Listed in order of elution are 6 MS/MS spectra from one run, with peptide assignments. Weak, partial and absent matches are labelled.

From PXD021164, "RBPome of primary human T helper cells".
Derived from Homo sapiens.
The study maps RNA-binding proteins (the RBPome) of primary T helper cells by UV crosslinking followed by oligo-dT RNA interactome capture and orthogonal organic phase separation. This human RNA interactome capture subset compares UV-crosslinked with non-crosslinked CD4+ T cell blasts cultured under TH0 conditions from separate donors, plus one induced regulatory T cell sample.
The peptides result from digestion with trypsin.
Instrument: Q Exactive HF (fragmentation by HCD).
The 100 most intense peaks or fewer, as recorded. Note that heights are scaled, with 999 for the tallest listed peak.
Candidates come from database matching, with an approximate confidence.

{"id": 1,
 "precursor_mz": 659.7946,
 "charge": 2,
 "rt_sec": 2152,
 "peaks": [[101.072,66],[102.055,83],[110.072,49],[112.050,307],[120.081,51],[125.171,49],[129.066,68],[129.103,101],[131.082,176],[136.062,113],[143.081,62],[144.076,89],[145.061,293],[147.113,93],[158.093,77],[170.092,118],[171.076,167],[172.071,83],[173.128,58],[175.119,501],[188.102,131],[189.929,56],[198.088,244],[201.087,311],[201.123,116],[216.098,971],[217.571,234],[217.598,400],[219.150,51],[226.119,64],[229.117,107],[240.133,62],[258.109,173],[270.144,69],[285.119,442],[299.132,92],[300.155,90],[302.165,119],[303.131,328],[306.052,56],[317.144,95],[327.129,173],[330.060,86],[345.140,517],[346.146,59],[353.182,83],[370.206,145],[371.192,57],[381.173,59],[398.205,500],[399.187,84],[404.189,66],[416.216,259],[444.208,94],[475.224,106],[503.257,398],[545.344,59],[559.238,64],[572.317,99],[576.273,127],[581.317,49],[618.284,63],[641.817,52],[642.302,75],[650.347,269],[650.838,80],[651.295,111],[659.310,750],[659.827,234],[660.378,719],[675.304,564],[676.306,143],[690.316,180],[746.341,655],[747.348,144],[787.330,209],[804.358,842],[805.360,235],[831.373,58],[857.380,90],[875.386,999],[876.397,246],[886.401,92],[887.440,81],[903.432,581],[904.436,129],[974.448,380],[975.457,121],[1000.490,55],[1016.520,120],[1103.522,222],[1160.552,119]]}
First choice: SGAEVEAGDAAE[Carbamidomethyl]R
Estimated confidence: 70%
Annotation: {"175.12": "y1", "503.26": "y4", "618.28": "y5", "675.30": "y6", "746.34": "y7", "875.39": "y8", "974.45": "y9", "145.06": "b2", "216.10": "b3", "345.14": "b4", "444.21": "b5", "158.09": "y1-17", "857.38": "y8-18", "198.09": "b3-18", "327.13": "b4-18", "188.10": "a3", "317.14": "a4", "416.22": "a5", "258.11": "int(GAE)", "300.16": "int(AEV)", "102.06": "imm. E", "346.15": "b4 13C", "676.31": "y6 13C", "747.35": "y7 13C", "876.40": "y8 13C", "975.46": "y9 13C"}

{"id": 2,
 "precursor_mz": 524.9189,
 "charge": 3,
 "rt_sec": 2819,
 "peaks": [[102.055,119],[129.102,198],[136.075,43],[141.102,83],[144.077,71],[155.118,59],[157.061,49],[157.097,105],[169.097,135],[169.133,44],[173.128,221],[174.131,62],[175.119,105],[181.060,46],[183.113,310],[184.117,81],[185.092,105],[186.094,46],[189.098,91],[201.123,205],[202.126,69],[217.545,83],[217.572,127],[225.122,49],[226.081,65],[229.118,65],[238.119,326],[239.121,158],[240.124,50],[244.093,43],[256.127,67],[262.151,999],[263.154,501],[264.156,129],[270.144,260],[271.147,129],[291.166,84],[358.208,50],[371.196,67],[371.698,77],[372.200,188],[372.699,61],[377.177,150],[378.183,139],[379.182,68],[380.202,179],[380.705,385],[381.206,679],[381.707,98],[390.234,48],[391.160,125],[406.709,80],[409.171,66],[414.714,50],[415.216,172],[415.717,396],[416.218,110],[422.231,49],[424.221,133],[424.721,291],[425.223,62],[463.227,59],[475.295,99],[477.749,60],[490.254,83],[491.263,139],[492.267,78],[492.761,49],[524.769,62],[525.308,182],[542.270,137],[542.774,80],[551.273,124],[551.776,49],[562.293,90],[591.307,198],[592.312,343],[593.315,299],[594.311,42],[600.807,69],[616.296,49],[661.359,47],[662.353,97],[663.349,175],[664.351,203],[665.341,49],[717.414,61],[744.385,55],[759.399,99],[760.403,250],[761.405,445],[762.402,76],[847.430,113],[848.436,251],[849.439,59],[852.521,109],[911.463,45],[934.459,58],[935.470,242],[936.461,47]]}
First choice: ENEVEEVKEE[Carbamidomethyl]GPK
Estimated confidence: 15%
Next best: ENEVEEVKE[Carbamidomethyl]EGPK (10%)
The peaks do not settle the modification site.
Annotation (best match): {"616.30": "y5", "744.39": "y6", "422.23": "y7^2+", "551.27": "y9^2+", "600.81": "y10^2+", "665.34": "y11^2+", "244.09": "b2", "129.10": "y1-18", "477.75": "y8-18^2+", "542.27": "y9-18^2+", "226.08": "b2-18", "102.06": "a1", "542.77": "y9-18^2+ 13C", "551.78": "y9^2+ 13C"}

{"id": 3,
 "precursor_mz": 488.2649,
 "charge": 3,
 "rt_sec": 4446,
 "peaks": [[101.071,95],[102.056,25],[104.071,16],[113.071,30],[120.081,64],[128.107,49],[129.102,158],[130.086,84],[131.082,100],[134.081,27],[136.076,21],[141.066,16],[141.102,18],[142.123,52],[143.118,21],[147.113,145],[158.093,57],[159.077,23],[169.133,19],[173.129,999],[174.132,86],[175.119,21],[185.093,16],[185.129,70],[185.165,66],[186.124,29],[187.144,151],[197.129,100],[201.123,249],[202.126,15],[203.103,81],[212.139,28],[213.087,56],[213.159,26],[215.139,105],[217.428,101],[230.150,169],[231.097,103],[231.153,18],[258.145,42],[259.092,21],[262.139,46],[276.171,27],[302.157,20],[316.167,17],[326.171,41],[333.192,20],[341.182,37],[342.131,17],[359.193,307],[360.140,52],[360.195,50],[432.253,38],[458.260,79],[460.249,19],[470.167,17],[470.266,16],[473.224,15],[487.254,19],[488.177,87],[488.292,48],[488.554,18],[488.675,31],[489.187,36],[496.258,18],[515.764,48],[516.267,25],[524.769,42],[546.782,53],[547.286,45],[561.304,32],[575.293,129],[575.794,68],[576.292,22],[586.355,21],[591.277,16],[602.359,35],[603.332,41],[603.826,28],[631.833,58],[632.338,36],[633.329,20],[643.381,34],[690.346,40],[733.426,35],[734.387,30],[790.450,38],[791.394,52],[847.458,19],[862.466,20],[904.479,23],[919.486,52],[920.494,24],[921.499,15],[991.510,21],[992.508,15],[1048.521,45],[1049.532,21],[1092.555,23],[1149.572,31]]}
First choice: [Carbamidomethyl]-TVITEEFKVPDK
Estimated confidence: 35%
Next best: TVITE[Carbamidomethyl]EFKVPDK (20%); TVITEE[Carbamidomethyl]FKVPDK (15%)
The peaks do not settle the modification site.
Annotation (best match): {"147.11": "y1", "262.14": "y2", "359.19": "y3", "458.26": "y4", "586.36": "y5", "733.43": "y6", "862.47": "y7", "991.51": "y8", "496.26": "y8^2+", "1092.56": "y9", "546.78": "y9^2+", "159.08": "b1", "258.15": "b2", "129.10": "y1-18", "130.09": "y1-17", "341.18": "y3-18", "131.08": "a1", "230.15": "a2", "342.13": "int(TEE-18)", "360.14": "int(TEE)", "473.22": "int(ITEE)", "102.06": "imm. E", "120.08": "imm. F", "231.15": "a2 13C", "360.20": "y3 13C", "547.29": "y9^2+ 13C", "992.51": "y8 13C"}

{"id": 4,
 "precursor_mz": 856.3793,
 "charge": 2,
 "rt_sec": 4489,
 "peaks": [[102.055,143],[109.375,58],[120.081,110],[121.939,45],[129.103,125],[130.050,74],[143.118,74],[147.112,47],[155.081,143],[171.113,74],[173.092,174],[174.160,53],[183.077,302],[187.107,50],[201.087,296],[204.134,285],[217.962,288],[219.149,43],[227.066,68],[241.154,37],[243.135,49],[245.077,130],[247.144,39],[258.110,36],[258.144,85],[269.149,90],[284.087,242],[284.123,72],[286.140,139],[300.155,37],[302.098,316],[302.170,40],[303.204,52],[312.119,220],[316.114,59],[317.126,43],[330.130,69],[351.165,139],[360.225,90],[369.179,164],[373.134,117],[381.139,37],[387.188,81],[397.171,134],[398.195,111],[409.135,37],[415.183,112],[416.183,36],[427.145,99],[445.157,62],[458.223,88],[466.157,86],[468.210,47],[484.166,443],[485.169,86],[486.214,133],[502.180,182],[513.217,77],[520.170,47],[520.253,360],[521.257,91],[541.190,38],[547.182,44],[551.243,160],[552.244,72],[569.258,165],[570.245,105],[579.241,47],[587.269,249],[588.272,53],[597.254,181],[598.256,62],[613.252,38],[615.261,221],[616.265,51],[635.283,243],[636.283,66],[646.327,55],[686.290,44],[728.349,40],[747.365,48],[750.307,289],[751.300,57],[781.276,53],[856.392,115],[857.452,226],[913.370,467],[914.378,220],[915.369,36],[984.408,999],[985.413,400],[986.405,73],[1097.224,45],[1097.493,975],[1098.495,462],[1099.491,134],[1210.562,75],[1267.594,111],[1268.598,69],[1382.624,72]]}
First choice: unidentified

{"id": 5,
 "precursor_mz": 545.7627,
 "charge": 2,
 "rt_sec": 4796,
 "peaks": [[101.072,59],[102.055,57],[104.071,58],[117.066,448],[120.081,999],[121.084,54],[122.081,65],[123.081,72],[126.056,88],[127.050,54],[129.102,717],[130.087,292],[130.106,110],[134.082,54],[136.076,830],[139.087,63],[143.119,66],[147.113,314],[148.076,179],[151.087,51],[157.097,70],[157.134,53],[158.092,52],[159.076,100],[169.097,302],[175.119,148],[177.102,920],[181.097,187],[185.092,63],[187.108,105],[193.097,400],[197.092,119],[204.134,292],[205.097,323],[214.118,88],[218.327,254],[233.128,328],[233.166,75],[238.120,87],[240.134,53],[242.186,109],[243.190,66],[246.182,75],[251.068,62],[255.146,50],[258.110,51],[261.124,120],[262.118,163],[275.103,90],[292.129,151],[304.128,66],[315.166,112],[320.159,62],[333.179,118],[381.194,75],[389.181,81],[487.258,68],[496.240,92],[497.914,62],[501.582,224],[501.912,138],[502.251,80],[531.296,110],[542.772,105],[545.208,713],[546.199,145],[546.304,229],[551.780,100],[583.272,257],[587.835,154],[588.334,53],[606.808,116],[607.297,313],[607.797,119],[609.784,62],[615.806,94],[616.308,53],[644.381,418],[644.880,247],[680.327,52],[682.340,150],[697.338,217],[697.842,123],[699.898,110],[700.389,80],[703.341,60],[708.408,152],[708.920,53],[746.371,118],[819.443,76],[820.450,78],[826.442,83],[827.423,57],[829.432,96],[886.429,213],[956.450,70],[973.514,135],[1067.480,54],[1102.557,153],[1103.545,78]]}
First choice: GFGFVSYE[Carbamidomethyl]K
Estimated confidence: 75%
Annotation: {"147.11": "y1", "333.18": "y2", "496.24": "y3", "583.27": "y4", "682.34": "y5", "886.43": "y7", "205.10": "b2", "262.12": "b3", "129.10": "y1-18", "130.09": "y1-17", "315.17": "y2-18", "177.10": "a2", "120.08": "imm. F", "136.08": "imm. Y", "121.08": "imm. F 13C", "130.11": "y1-18 13C"}

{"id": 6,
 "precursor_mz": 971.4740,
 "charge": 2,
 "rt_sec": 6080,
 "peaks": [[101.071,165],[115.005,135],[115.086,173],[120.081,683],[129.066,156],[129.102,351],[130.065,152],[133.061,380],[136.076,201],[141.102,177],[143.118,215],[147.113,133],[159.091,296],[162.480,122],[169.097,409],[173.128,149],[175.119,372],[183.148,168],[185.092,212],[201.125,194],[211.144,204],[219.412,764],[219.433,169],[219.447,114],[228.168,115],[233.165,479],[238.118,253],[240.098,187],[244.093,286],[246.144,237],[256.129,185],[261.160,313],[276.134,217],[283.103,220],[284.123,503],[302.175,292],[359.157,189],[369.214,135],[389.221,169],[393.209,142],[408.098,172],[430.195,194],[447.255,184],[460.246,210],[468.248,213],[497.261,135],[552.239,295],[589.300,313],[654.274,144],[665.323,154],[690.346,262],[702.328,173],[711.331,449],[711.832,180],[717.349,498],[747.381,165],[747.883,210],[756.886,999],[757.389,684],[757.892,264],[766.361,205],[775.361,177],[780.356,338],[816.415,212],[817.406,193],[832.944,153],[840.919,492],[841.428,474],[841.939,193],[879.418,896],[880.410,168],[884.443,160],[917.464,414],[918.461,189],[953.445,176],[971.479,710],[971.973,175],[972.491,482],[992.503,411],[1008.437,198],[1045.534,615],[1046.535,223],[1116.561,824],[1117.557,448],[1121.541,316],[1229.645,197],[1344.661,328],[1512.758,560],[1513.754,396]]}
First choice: SSSPAPADIAQTVQED[Carbamidomethyl]LR
Estimated confidence: 65%
Next best: SSSPAPADIAQTVQE[Carbamidomethyl]DLR (10%)
The peaks do not settle the modification site.
Annotation (best match): {"175.12": "y1", "460.25": "y3", "589.30": "y4", "717.35": "y5", "816.42": "y6", "917.46": "y7", "1045.53": "y8", "1116.56": "y9", "1229.65": "y10", "1344.66": "y11", "1512.76": "y13", "756.89": "y13^2+", "840.92": "y15^2+", "884.44": "y16^2+", "359.16": "b4", "430.20": "b5", "747.88": "y13-18^2+", "244.09": "b3-18", "879.42": "b10-18", "971.48": "precursor^2+", "238.12": "int(SPA-18)", "256.13": "int(SPA)", "284.12": "int(PAD)", "101.07": "imm. Q", "757.39": "y13^2+ 13C", "757.89": "y13^2+ 13C2", "841.43": "y15^2+ 13C", "918.46": "y7 13C", "971.97": "precursor^2+ 13C", "1046.54": "y8 13C", "1117.56": "y9 13C", "1513.75": "y13 13C"}